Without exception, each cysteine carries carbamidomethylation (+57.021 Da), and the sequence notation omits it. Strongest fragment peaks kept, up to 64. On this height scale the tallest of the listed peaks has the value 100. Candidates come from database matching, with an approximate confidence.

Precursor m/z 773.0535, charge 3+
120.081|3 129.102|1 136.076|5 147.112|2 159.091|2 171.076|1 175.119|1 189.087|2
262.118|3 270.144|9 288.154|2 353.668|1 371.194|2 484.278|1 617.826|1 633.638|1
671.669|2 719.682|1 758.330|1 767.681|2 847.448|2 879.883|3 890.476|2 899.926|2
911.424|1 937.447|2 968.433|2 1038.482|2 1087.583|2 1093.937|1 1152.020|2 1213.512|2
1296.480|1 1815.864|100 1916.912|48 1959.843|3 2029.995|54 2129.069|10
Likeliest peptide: STVLTPMFVETQASQGTLQTR with a sodium ion in place of a proton (+21.982 Da); the site is not settled
Certainty: toss-up
Neutral mass: 2316.139 Da
Fragment assignments:
- 175.119: y1
- 890.476: y8
- 1815.864: y16
- 1916.912: y17
- 2029.995: y18
- 2129.069: y19
- 189.087: b2
- 288.154: b3
- 899.926: y16-NH3(2+)
- 171.076: b2-H2O
- 270.144: b3-H2O
- 484.278: b5-H2O
- 120.081: imm F

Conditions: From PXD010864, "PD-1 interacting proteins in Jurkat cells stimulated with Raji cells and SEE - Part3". Sample: Homo sapiens. Conditions of this sample: strain: Jurkat T cells with Raji B cells; material: cell lysate; extract: Strep-Tactin affinity purification of PD-1 complexes. Proteolysis: trypsin. Analysis was carried out on Orbitrap Fusion Lumos. Where isotope peaks gave a fragment's charge, it was converted to its singly charged m/z.